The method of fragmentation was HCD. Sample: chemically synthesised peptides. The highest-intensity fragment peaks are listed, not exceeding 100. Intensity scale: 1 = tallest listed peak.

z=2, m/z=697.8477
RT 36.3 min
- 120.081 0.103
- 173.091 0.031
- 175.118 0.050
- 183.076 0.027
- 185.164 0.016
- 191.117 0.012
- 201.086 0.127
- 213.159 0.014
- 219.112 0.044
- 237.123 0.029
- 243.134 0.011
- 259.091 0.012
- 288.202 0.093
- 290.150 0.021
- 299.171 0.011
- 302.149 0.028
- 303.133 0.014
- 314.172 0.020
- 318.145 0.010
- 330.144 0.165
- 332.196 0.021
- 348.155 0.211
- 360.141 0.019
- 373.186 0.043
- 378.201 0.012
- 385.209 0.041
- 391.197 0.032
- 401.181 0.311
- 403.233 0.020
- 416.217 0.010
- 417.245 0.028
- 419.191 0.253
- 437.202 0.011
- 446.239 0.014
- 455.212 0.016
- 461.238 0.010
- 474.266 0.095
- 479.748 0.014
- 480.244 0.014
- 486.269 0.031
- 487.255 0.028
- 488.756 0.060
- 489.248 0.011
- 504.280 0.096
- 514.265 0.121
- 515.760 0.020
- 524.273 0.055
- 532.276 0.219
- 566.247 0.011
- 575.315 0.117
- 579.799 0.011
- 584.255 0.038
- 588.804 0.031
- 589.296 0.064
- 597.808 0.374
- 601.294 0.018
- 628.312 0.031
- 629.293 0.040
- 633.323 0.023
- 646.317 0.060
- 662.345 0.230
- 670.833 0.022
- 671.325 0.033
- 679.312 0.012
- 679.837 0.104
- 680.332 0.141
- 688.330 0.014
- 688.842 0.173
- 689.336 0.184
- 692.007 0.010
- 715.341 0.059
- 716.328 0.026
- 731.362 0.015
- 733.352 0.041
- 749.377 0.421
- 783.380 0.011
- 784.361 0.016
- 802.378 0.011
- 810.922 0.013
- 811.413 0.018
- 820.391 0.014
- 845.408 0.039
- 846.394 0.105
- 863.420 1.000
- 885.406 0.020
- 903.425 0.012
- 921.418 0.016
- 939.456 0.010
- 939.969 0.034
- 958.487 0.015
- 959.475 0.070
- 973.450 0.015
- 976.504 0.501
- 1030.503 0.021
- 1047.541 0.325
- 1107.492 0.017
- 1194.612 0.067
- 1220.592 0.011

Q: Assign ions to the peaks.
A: 175.118 -> y1, 288.202 -> y2, 417.245 -> y3, 474.266 -> y4, 575.315 -> y5, 662.345 -> y6, 749.377 -> y7, 863.420 -> y8, 976.504 -> y9, 488.756 -> y9^2, 1047.541 -> y10, 524.273 -> y10^2, 1194.612 -> y11, 597.808 -> y11^2, 633.323 -> y12^2, 201.086 -> b2, 348.155 -> b3, 419.191 -> b4, 532.276 -> b5, 646.317 -> b6, 733.352 -> b7, 1107.492 -> b11, 731.362 -> y7-H2O, 845.408 -> y8-H2O, 846.394 -> y8-NH3, 958.487 -> y9-H2O, 959.475 -> y9-NH3, 479.748 -> y9-H2O^2, 480.244 -> y9-NH3^2, 515.760 -> y10-NH3^2, 588.804 -> y11-H2O^2, 589.296 -> y11-NH3^2, 183.076 -> b2-H2O, 330.144 -> b3-H2O, 401.181 -> b4-H2O, 514.265 -> b5-H2O, 628.312 -> b6-H2O, 629.293 -> b6-NH3, 715.341 -> b7-H2O, 716.328 -> b7-NH3, 802.378 -> b8-H2O, 903.425 -> b9-H2O, 173.091 -> a2, 391.197 -> a4, 504.280 -> a5, 688.842 -> p-H2O^2, 689.336 -> p-NH3^2, 191.117 -> int(AF-CO), 219.112 -> int(AF), 243.134 -> int(EL), 290.150 -> int(AFA), 299.171 -> int(ALN), 332.196 -> int(FAL), 403.233 -> int(AFAL), 446.239 -> int(FALN), 120.081 -> imm(F)

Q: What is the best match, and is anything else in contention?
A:
- EAFALNSSTGELR 99%

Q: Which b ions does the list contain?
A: b2, b3, b4, b5, b6, b7 and b11.

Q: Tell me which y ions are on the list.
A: y1, y2, y3, y4, y5, y6, y7, y8, y9, y10, y11 and y12.

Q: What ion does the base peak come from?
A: The ion observed at m/z 863.420 is y8. It represents the last 8 residues (NSSTGELR), charge 1+.

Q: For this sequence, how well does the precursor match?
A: The m/z calculates to 697.8492, so the error is -2.1 ppm.